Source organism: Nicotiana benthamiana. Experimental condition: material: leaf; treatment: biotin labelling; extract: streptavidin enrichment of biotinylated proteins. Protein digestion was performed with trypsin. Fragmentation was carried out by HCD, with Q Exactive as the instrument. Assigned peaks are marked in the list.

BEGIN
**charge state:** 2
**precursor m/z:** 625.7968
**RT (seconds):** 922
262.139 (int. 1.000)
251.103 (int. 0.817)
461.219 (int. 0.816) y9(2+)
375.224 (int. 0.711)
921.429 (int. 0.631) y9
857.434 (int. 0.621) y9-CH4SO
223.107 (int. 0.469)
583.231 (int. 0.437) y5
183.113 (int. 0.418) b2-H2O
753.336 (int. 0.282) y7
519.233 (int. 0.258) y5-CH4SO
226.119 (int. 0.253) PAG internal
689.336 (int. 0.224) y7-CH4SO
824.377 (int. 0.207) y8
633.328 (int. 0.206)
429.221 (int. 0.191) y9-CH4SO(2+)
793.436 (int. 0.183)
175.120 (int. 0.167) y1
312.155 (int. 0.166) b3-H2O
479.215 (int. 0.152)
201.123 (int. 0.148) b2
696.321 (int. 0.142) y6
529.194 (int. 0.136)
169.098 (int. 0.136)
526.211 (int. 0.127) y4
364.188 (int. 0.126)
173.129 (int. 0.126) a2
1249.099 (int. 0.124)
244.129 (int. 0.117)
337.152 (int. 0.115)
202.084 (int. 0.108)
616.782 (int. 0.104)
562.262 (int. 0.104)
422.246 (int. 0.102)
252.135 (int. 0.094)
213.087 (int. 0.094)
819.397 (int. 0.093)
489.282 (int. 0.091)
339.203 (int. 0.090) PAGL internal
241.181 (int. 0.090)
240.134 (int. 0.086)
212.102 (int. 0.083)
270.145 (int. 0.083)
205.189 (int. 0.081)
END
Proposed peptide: VTEPAGLGGM(ox)M(ox)R
Match probability: 0.99
Modified residues: oxidation on M10 and oxidation on M11
Chemical formula: C50H87N15O18S2
Calculated mass: 1249.5795 Da
Precursor error: -0.4 ppm
Matched intensity: 49%
Backbone bonds with an ion: 8 of 11
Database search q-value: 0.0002
Residues whose order the peaks leave open: V1-T2, G9-M11